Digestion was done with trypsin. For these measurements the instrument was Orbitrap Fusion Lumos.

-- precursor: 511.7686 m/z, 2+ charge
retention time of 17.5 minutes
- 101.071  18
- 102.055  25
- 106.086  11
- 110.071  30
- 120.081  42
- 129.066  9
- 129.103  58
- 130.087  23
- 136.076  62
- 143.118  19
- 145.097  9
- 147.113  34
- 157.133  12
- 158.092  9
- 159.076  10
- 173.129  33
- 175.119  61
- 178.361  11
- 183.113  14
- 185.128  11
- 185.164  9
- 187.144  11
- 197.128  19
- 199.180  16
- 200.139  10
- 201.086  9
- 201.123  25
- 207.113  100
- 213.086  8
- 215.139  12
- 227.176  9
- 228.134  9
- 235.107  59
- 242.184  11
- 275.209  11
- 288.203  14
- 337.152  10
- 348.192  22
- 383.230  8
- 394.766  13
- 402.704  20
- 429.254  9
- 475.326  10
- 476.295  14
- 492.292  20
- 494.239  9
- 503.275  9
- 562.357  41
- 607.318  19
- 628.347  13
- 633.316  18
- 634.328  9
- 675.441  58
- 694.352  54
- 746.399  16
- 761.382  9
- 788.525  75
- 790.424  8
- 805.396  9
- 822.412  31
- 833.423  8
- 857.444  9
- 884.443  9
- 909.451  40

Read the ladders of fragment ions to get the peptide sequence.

The neutral mass calculated from the precursor m/z 511.7686 and charge 2+ is 1021.523 Da.

y-ion series, C-terminus onward, starting at 19.018 (water plus a proton):
y1 175.119: +156.101 = R
y2 288.203: +113.084 = L/I
y4 492.292: +204.089 = a gap that may be F + G (this step gives no order)
y5 607.318: +115.026 = D
y6 694.352: +87.034 = S
y7 822.412: +128.060 = Q
y8 909.451: +87.039 = S
What remains between the final y ion and the whole peptide (MH+)? 113.08 = L/I

Putting the steps together: LSQSD[204.089 Da]LR. This is not a full sequence. I and L are not distinguished.

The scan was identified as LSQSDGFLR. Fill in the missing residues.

204.089 = GF (calculated 204.090)
Whole peptide: calculated 1021.519 Da, measured 1021.523.

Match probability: 99%
What each peak is:
ion	m/z
y(1)	175.119
y(6)	694.352
Imm-F	120.081
y(8)	909.451
a(2)	173.129
y(7)	822.412
b(2)	201.123
y(4)	492.292
y(7)-18^2+	402.704
y(5)	607.318
Imm-Q	101.071
y(2)	288.203
b(2)-18	183.113
y(1)-17	158.092